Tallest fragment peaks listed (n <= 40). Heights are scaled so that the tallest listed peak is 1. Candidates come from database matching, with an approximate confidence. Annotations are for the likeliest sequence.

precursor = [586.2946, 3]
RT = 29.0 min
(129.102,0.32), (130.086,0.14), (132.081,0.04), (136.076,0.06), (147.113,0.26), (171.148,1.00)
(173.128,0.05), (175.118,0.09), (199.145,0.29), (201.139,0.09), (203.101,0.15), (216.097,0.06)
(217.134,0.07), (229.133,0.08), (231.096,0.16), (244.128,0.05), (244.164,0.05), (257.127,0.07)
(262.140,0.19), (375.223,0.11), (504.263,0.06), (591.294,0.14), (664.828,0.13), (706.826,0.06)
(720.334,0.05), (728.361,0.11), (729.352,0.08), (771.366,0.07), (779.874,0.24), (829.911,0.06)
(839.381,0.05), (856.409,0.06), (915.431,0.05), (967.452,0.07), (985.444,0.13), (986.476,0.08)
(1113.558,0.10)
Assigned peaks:
147.113	y1
262.140	y2
375.223	y3
504.263	y4
591.294	y5
728.361	y6
856.409	y7
985.444	y8
1113.558	y9
664.828	y11++
729.352	y12++
779.874	y13++
199.145	b2
129.102	y1-H2O
130.086	y1-NH3
244.128	y2-H2O
839.381	y7-NH3
967.452	y8-H2O
720.334	y12-H2O++
771.366	y13-NH3++
171.148	a2
203.101	int TE-CO
216.097	int SQ
231.096	int TE
Best match: VVTESQKEQHSELDK
Posterior probability: 0.99
Not ruled out: none in contention
PTMs: none | Elemental formula: C73H121N21O29 | Theoretical neutral mass: 1755.8639 Da | Matched intensity: 82% | Stretches of unproven order: S5-Q6

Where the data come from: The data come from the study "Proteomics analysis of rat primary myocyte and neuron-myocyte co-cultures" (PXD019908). The biological material was derived from Rattus norvegicus. Proteolysis was carried out with trypsin. The mass spectrometer used for acquisition was Q Exactive.